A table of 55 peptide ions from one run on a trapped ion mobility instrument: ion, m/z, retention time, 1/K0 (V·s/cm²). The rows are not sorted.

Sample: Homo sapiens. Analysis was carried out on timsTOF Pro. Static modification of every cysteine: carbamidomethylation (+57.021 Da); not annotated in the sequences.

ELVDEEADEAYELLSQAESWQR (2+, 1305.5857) RT 103.3 min; 1/K0 = 1.336
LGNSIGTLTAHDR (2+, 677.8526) RT 33.1 min; 1/K0 = 1.024
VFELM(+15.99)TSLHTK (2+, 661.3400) RT 43.4 min; 1/K0 = 1.008
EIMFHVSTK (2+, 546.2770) RT 37.7 min; 1/K0 = 0.873
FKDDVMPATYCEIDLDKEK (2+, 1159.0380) RT 55.1 min; 1/K0 = 1.260
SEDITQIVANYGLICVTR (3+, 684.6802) RT 91.4 min; 1/K0 = 0.952
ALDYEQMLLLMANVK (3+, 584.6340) RT 100.8 min; 1/K0 = 0.872
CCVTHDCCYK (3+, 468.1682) RT 15.9 min; 1/K0 = 0.775
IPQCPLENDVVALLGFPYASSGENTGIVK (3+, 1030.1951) RT 106.4 min; 1/K0 = 1.227
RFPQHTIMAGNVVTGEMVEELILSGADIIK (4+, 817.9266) RT 104.1 min; 1/K0 = 0.975
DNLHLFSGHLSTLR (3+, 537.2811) RT 54.5 min; 1/K0 = 0.845
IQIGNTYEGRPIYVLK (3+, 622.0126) RT 57.7 min; 1/K0 = 0.952
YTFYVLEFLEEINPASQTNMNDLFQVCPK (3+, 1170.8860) RT 113.6 min; 1/K0 = 1.136
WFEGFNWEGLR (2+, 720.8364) RT 86.6 min; 1/K0 = 0.970
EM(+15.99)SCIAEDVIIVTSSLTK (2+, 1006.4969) RT 97.5 min; 1/K0 = 1.188
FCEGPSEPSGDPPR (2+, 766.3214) RT 32.4 min; 1/K0 = 0.986
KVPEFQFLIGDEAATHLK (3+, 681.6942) RT 68.6 min; 1/K0 = 0.975
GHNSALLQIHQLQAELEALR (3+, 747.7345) RT 78.4 min; 1/K0 = 0.937
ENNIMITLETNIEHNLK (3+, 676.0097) RT 85.7 min; 1/K0 = 0.989
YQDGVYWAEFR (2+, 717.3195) RT 63.5 min; 1/K0 = 1.015
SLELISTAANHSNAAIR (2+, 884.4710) RT 48.5 min; 1/K0 = 1.182
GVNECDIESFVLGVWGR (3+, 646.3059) RT 102.8 min; 1/K0 = 0.920
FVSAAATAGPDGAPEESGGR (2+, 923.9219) RT 37.2 min; 1/K0 = 1.106
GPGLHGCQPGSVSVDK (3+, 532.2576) RT 28.7 min; 1/K0 = 0.767
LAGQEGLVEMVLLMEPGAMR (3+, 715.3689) RT 105.7 min; 1/K0 = 0.975
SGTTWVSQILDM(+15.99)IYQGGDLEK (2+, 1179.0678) RT 106.1 min; 1/K0 = 1.297
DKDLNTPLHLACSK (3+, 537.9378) RT 37.8 min; 1/K0 = 0.837
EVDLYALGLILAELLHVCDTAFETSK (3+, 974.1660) RT 114.5 min; 1/K0 = 1.034
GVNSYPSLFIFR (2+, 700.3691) RT 83.0 min; 1/K0 = 0.992
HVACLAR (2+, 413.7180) RT 4.5 min; 1/K0 = 0.805
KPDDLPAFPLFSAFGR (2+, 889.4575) RT 92.1 min; 1/K0 = 1.129
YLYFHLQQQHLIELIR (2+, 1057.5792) RT 75.0 min; 1/K0 = 1.257
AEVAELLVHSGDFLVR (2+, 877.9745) RT 79.4 min; 1/K0 = 1.166
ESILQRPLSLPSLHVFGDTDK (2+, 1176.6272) RT 78.4 min; 1/K0 = 1.299
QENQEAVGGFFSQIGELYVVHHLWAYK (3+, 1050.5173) RT 97.9 min; 1/K0 = 1.170
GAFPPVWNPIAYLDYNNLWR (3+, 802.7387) RT 109.5 min; 1/K0 = 0.951
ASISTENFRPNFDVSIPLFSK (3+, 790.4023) RT 88.3 min; 1/K0 = 0.937
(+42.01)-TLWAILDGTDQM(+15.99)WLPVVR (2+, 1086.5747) RT 110.4 min; 1/K0 = 1.230
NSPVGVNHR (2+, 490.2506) RT 3.1 min; 1/K0 = 0.829
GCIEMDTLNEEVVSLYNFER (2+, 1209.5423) RT 95.1 min; 1/K0 = 1.285
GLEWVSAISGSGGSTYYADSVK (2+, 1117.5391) RT 76.5 min; 1/K0 = 1.252
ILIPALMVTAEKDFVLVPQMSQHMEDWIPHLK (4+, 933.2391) RT 107.5 min; 1/K0 = 1.122
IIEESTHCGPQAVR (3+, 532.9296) RT 26.7 min; 1/K0 = 0.808
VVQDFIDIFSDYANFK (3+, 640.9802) RT 103.5 min; 1/K0 = 0.909
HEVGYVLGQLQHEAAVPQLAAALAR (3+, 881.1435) RT 82.2 min; 1/K0 = 1.163
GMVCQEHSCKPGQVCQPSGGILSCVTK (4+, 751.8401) RT 44.3 min; 1/K0 = 1.022
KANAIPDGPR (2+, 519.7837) RT 18.0 min; 1/K0 = 0.863
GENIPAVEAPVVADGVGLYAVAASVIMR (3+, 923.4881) RT 110.5 min; 1/K0 = 1.162
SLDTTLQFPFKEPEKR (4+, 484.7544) RT 58.5 min; 1/K0 = 0.799
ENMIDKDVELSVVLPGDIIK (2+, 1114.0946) RT 87.9 min; 1/K0 = 1.292
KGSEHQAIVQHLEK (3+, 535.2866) RT 17.0 min; 1/K0 = 0.835
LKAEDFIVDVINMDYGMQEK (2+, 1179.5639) RT 97.9 min; 1/K0 = 1.267
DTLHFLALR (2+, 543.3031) RT 61.6 min; 1/K0 = 0.888
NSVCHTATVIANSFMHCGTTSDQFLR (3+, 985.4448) RT 71.7 min; 1/K0 = 1.074
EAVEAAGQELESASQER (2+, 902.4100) RT 45.9 min; 1/K0 = 1.097